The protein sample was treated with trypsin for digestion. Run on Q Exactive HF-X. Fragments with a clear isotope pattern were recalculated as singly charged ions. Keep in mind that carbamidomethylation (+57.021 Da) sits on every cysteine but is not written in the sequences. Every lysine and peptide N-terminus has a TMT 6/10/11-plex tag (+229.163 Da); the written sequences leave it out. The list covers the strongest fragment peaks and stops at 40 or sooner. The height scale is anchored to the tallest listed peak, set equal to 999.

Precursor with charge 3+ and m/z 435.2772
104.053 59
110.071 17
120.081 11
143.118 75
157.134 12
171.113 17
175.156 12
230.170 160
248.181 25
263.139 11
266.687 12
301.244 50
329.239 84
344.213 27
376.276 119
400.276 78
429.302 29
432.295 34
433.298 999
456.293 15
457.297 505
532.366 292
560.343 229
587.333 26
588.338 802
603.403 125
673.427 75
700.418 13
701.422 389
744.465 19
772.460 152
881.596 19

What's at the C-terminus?
Lysine, written K.

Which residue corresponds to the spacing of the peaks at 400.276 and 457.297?
Observed 57.021, residue mass 57.021, matched to glycine (G).

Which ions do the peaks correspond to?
{"y1 +K": 376.28, "y2 +G": 433.30, "y3 +V": 532.37, "y3++": 266.69, "y4 +A": 603.40, "b1 +V": 329.24, "b2 +A": 400.28, "b3 +G": 457.30, "b4 +M": 588.34, "b5 +L": 701.42, "b6 +A": 772.46, "a1": 301.24, "a3": 429.30, "a4": 560.34, "a5": 673.43, "a6": 744.47, "internal-AV-CO": 143.12, "internal-AV": 171.11, "immonium M": 104.05, "intact tag": 230.17}

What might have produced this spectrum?
VAGMLAVGK
ID confidence: 99%